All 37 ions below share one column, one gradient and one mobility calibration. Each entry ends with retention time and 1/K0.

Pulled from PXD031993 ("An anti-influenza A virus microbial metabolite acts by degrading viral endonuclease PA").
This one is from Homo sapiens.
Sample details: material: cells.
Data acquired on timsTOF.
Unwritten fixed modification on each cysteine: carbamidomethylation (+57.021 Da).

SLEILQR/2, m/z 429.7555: 30.2 min, 1/K0 0.785
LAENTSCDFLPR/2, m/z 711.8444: 42.1 min, 1/K0 0.988
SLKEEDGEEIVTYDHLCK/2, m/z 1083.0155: 34.8 min, 1/K0 1.224
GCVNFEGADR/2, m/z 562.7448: 19.5 min, 1/K0 0.863
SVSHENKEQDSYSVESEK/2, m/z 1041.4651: 7.9 min, 1/K0 1.158
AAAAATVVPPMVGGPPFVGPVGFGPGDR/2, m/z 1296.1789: 83.1 min, 1/K0 1.329
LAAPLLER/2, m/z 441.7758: 40.6 min, 1/K0 0.812
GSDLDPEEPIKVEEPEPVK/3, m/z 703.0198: 43.9 min, 1/K0 0.958
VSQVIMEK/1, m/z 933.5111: 18.1 min, 1/K0 1.231
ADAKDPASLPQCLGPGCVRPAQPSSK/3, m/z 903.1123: 35.3 min, 1/K0 0.993
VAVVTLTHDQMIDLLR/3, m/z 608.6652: 70.6 min, 1/K0 0.891
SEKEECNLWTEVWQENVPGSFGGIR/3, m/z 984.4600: 80.4 min, 1/K0 1.039
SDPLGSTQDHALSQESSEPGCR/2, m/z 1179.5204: 24.9 min, 1/K0 1.219
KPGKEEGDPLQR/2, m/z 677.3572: 7.8 min, 1/K0 0.962
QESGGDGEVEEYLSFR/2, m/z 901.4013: 57.7 min, 1/K0 1.092
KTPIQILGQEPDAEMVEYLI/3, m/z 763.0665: 87.5 min, 1/K0 0.908
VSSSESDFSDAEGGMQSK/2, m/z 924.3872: 23.9 min, 1/K0 1.097
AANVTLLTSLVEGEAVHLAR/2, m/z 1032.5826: 82.4 min, 1/K0 1.309
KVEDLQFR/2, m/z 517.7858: 22.0 min, 1/K0 0.852
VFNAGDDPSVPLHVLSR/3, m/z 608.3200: 54.5 min, 1/K0 0.837
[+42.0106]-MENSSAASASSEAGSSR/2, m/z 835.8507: 18.7 min, 1/K0 1.140
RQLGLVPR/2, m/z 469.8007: 19.5 min, 1/K0 0.845
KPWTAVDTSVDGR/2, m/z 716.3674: 26.8 min, 1/K0 1.011
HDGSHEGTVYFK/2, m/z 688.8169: 12.9 min, 1/K0 0.990
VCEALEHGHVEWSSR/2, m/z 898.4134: 24.8 min, 1/K0 1.132
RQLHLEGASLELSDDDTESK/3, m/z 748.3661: 36.2 min, 1/K0 0.922
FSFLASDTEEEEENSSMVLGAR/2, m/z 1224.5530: 70.1 min, 1/K0 1.287
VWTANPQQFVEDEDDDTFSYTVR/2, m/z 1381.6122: 73.3 min, 1/K0 1.347
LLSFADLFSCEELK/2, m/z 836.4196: 86.6 min, 1/K0 1.077
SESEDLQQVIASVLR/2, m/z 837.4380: 86.7 min, 1/K0 1.073
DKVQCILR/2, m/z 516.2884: 19.8 min, 1/K0 0.837
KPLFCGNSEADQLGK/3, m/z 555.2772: 28.3 min, 1/K0 0.829
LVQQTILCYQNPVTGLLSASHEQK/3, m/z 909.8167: 73.2 min, 1/K0 1.135
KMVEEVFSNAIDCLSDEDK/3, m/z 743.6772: 65.0 min, 1/K0 0.919
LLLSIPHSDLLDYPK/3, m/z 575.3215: 72.9 min, 1/K0 0.868
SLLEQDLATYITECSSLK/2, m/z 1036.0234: 82.1 min, 1/K0 1.239
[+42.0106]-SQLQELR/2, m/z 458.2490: 28.3 min, 1/K0 0.815